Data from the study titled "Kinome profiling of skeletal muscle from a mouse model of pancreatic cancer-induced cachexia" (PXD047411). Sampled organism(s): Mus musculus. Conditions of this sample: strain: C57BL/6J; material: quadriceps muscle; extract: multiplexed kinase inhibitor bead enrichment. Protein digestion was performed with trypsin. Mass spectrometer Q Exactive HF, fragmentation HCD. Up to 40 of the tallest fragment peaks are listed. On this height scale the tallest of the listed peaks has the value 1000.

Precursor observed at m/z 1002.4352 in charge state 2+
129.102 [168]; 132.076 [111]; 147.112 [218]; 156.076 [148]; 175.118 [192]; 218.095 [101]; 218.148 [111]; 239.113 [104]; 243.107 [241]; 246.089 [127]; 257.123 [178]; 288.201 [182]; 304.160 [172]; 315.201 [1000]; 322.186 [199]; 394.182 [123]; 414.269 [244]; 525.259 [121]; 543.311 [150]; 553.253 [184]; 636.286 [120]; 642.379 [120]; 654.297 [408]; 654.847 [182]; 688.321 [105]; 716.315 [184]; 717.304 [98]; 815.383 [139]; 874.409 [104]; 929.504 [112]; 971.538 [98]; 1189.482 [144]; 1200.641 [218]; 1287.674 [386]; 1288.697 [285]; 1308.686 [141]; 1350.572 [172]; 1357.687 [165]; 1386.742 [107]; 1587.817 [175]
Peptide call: NMLGHYVGSFEDPYHTH (99%)
PTMs: none | Elemental formula: C90H122N24O27S | Mass error: -3.7 ppm | Share of listed intensity explained: 33% | Cleavages seen: 8 of 16 | Species: Mus musculus | Measured neutral mass: 2002.856 Da
Annotation: 156.08 = y_1; 218.10 = a_2; 239.11 = y_2-H2O; 246.09 = b_2; 257.12 = y_2; 394.18 = y_3; 525.26 = a_5; 553.25 = b_5; 636.29 = y_5-H2O; 654.30 = y_5; 688.32 = a_6; 716.32 = b_6; 717.30 = y_12-H2O^2; 815.38 = b_7; 1189.48 = y_10; 1350.57 = b_12